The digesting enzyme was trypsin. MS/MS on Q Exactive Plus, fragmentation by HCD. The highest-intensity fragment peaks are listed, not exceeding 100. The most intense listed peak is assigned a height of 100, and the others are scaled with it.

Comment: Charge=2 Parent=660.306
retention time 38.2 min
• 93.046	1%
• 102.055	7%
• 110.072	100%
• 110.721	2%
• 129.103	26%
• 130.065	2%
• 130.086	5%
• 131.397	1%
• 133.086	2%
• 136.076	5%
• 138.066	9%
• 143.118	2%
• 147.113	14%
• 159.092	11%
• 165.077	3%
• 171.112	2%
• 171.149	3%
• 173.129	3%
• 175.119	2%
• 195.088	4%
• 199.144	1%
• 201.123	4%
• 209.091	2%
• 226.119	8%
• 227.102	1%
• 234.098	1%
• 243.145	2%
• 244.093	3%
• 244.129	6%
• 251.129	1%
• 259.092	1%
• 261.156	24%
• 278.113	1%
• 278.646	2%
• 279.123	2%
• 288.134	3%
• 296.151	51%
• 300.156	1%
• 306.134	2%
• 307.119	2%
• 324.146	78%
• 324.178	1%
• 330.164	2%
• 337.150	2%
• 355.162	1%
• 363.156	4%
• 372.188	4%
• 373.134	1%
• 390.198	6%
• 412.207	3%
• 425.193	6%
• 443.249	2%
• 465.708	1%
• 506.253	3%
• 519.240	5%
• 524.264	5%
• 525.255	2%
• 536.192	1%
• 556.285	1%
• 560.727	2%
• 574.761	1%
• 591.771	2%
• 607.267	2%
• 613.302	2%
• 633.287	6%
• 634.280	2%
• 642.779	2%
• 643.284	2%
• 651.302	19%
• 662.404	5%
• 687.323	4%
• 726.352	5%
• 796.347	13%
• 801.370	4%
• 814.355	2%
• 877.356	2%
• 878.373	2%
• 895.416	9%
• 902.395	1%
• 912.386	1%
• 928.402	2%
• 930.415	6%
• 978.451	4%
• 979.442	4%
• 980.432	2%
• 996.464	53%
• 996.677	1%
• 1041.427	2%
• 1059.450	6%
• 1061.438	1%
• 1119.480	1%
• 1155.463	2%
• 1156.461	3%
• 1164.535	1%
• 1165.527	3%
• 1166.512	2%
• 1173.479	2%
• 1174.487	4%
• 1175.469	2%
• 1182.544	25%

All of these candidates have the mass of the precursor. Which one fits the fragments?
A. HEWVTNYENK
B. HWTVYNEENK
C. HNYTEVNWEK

The answer is B, HWTVYNEENK. Matched fragment ions of the b and y series: 9 for A, 18 for B and 4 for C.

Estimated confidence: confident
Ions assigned: imm. E (102.055), imm. H (110.072), y1-H2O (129.103), y1-NH3 (130.086), imm. Y (136.076), y1 (147.113), imm. W (159.092), internal TV-CO (173.129), internal TV (201.123), y2-H2O (243.145), internal NE (244.093), y2-NH3 (244.129), internal EE (259.092), y2 (261.156), internal YN (278.113), internal WT (288.134), a2 (296.151), b2-H2O (306.134), b2 (324.146), y3-H2O (372.188), internal NEE (373.134), y3 (390.198), b3 (425.193), b7²⁺ (465.708), b4-H2O (506.253), y4 (519.240), b4 (524.264), y9²⁺ (591.771), y5 (633.287), p-H2O²⁺ (651.302), b5 (687.323), y6 (796.347), b6 (801.370), y7 (895.416), b7 (930.415), y8-H2O (978.451), y8-NH3 (979.442), y8 (996.464), b8 (1059.450), b9-NH3 (1156.461), y9-H2O (1164.535), y9-NH3 (1165.527), y9 (1182.544)